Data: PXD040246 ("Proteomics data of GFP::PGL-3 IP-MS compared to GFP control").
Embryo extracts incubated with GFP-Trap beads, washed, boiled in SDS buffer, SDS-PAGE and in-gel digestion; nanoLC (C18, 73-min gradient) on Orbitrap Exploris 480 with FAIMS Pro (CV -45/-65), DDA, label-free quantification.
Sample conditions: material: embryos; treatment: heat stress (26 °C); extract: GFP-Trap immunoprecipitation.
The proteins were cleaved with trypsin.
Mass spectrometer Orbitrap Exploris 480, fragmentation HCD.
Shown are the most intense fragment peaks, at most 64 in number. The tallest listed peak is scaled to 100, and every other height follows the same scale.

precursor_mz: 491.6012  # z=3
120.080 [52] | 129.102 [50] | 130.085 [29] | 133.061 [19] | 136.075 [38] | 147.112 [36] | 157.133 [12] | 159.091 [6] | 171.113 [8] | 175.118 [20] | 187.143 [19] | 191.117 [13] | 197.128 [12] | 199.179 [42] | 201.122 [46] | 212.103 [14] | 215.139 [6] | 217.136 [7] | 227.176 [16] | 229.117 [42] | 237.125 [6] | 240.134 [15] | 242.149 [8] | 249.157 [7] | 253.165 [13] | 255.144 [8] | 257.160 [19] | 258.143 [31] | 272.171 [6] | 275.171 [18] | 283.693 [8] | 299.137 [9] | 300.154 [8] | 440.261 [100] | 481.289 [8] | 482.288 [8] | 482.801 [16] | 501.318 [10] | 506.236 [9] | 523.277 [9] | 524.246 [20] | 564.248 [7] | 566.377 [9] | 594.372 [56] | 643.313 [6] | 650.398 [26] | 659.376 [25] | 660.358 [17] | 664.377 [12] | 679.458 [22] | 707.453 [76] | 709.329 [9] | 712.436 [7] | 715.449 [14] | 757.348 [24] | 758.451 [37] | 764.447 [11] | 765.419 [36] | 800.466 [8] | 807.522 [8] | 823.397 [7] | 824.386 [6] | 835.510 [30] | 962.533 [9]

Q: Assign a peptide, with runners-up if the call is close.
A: DLAPNPTNPLPAPR, probability 99%

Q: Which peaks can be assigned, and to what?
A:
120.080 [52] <?> | 129.102 [50] <?> | 130.085 [29] <?> | 133.061 [19] <?> | 136.075 [38] <?> | 147.112 [36] <?> | 157.133 [12] <?> | 159.091 [6] <?> | 171.113 [8] <?> | 175.118 [20] <y1> | 187.143 [19] <?> | 191.117 [13] <?> | 197.128 [12] <?> | 199.179 [42] <?> | 201.122 [46] <a2> | 212.103 [14] <?> | 215.139 [6] <?> | 217.136 [7] <?> | 227.176 [16] <?> | 229.117 [42] <b2> | 237.125 [6] <?> | 240.134 [15] <?> | 242.149 [8] <?> | 249.157 [7] <?> | 253.165 [13] <?> | 255.144 [8] <y2-NH3> | 257.160 [19] <?> | 258.143 [31] <?> | 272.171 [6] <y2> | 275.171 [18] <?> | 283.693 [8] <?> | 299.137 [9] <?> | 300.154 [8] <b3> | 440.261 [100] <y4> | 481.289 [8] <?> | 482.288 [8] <?> | 482.801 [16] <?> | 501.318 [10] <?> | 506.236 [9] <?> | 523.277 [9] <?> | 524.246 [20] <int(PNPTN)> | 564.248 [7] <?> | 566.377 [9] <?> | 594.372 [56] <?> | 643.313 [6] <?> | 650.398 [26] <y6> | 659.376 [25] <?> | 660.358 [17] <?> | 664.377 [12] <?> | 679.458 [22] <?> | 707.453 [76] <?> | 709.329 [9] <?> | 712.436 [7] <?> | 715.449 [14] <?> | 757.348 [24] <?> | 758.451 [37] <?> | 764.447 [11] <y7> | 765.419 [36] <?> | 800.466 [8] <?> | 807.522 [8] <?> | 823.397 [7] <b8> | 824.386 [6] <?> | 835.510 [30] <?> | 962.533 [9] <y9>

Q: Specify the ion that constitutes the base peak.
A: The peak at m/z 440.261 is y4: the last 4 residues (PAPR), charge 1+.

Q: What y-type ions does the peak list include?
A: y1, y2, y4, y6, y7 and y9.

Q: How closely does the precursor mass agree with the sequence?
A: The computed m/z is 491.6001; the error is therefore +2.3 ppm.

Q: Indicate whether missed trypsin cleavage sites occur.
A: Zero missed sites.